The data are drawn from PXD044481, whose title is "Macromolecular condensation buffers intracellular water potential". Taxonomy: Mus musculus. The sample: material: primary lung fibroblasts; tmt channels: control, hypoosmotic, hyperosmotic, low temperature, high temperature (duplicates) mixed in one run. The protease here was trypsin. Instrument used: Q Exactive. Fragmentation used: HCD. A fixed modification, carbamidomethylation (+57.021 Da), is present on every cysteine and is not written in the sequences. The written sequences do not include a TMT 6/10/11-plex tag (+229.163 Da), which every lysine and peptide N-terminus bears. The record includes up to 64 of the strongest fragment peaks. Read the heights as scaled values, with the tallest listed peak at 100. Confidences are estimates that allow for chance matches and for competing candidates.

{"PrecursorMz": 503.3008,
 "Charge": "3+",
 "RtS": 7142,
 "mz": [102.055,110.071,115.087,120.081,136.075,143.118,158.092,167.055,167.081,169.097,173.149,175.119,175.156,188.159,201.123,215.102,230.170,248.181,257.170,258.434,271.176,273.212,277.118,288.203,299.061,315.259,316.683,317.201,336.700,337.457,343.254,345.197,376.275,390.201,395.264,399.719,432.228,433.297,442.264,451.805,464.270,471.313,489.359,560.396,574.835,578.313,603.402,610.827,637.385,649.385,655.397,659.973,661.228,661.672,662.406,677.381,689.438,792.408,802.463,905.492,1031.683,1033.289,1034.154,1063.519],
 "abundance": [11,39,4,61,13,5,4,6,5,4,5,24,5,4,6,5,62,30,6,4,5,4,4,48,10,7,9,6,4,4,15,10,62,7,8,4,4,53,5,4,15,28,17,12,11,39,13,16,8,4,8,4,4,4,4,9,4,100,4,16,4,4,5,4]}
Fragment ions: 376.275 is y1 +K, 433.297 is y2 +G, 603.402 is y4 +VA, 317.201 is b1 +S, 464.270 is b2 +F, 578.313 is b3 +N, 677.381 is b4 +V, 792.408 is b5 +D, 905.492 is b6 +L, 649.385 is a4, 215.102 is int. VD, 120.081 is imm F, 230.170 is intact tag
Potential peptides:
  SFNVDLVAGK 99%
PTMs: only the fixed ones
Explained intensity: 49%
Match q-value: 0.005
Protein match: Galectin-8 (Lgals8, Q9JL15)
Species: Mus musculus
Observed mass: 1506.881 Da
Order not shown by the fragments: V7-A8